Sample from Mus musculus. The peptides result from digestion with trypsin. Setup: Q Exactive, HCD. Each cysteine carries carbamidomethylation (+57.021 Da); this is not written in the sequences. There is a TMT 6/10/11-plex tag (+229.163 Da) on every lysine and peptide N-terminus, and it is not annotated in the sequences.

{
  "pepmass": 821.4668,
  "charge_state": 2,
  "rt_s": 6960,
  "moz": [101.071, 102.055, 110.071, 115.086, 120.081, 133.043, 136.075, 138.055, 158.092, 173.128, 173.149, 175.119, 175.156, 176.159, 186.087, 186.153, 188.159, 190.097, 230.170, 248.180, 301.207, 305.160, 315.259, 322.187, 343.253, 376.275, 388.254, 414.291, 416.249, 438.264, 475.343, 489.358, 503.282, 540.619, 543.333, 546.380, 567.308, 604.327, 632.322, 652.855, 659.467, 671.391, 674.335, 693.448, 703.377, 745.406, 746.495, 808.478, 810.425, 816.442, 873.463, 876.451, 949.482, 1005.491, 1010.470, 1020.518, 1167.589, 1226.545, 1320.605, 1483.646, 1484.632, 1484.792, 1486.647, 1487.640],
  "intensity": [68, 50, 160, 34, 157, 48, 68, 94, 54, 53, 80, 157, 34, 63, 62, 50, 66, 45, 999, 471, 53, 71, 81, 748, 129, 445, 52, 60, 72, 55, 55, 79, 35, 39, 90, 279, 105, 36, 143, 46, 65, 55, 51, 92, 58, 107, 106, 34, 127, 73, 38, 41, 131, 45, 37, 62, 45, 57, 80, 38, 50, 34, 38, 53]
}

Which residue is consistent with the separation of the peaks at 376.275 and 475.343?
Observed 99.068, residue mass 99.068, matched to valine (V).

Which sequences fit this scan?
LAEQYDAFVK [99%]

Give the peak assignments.
immonium Q = 101.071; immonium E = 102.055; immonium F = 120.081; immonium Y = 136.075; cleaved tag = 230.170; a1 = 315.259; b1 = 343.253; y1 = 376.275; b2 = 414.291; y2 = 475.343; b3 = 543.333; b4 = 671.391; y4 = 693.448; y5 = 808.478; b5-H2O = 816.442; b6 = 949.482; b7 = 1020.518; b8 = 1167.589
Probably co-isolated: WSELAGCTADFR, 2+, precursor 821.39. Ions: y1 = 175.119; y2 = 322.187; b2 = 503.282; b3 = 632.322; b4 = 745.406; b6 = 873.463; y9 = 1010.470; y11 = 1226.545; b10 = 1320.605